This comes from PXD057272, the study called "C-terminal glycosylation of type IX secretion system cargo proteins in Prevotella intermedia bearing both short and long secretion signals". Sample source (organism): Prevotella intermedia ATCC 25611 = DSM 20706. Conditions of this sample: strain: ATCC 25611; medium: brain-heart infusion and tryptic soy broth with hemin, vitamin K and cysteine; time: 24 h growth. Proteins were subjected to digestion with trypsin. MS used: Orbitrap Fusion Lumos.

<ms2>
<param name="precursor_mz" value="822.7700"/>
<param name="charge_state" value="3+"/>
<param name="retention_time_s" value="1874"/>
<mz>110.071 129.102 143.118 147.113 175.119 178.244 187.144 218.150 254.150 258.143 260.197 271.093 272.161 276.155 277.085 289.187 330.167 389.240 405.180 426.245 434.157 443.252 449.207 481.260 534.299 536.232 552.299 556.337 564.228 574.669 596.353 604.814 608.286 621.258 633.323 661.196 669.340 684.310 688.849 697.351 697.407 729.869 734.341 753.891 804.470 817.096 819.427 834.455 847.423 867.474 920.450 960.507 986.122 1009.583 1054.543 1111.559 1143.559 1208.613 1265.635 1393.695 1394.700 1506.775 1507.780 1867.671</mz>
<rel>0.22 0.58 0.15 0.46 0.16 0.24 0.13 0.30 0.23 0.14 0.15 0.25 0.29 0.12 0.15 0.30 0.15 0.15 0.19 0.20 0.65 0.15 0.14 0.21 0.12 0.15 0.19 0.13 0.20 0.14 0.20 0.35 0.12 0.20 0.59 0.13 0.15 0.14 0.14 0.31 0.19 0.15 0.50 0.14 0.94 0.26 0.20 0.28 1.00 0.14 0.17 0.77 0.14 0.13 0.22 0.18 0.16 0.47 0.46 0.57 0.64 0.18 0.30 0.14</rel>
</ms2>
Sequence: M[Oxidation]EKTDLIIIGAGPGGYHTAVHAAK (confidence 90%)
Calculated mass: 2465.2737 Da
Error: +5.9 ppm
Intensity explained: 65%
Explained peaks: 110.071 (imm H) | 129.102 (y1-H2O+) | 147.113 (y1+) | 218.150 (y2+) | 258.143 (EK internal) | 272.161 (y3-NH3+) | 277.085 (b2+) | 289.187 (y3+) | 330.167 (TDL internal) | 405.180 (b3+) | 426.245 (y4+) | 443.252 (TDLI internal) | 596.353 (y6+) | 604.814 (y12++) | 621.258 (b5+) | 633.323 (y13++) | 688.849 (y15-NH3++) | 697.351 (y15++) | 697.407 (y7+) | 734.341 (b6+) | 753.891 (y16++) | 817.096 (parent-NH3+++) | 819.427 (a7+) | 834.455 (y8+) | 847.423 (b7+) | 960.507 (b8+) | 1054.543 (y10+) | 1111.559 (y11+) | 1208.613 (y12+) | 1265.635 (y13+) | 1393.695 (y15+) | 1394.700 (y15+ isotope) | 1506.775 (y16+) | 1507.780 (y16+ isotope)